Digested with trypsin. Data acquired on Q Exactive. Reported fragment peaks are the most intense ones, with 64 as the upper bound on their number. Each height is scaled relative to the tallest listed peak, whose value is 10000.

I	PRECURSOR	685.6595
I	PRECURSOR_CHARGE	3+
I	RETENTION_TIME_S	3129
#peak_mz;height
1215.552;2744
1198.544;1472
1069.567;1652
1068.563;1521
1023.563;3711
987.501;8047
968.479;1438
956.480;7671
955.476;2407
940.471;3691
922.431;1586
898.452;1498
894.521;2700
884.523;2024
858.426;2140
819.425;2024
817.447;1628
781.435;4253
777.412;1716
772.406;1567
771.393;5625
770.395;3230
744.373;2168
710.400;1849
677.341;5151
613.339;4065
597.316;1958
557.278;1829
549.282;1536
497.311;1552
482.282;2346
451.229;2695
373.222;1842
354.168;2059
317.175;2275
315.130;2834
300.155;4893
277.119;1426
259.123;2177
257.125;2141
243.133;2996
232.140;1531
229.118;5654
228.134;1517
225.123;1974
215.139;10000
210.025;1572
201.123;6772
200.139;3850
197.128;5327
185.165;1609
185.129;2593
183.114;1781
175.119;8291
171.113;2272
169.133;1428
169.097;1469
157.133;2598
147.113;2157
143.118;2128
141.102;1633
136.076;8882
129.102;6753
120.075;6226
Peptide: EIELEDKFENMGAQM[+15.9949]VR (prob. 90%)
Mods: oxidation on M15
Precursor error: +5.7 ppm
Intensity explained: 21%
Bonds covered: 6 of 16
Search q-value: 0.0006
Neutral mass: 2053.957 Da
Assignments: y1 (175.119), a2 (215.139), b2-H2O (225.123), b2 (243.133), b3-H2O (354.168), y4 (549.282), y6-CH4SO (613.339), y6 (677.341), y8-CH4SO (858.426), y8 (922.431), y10 (1198.544)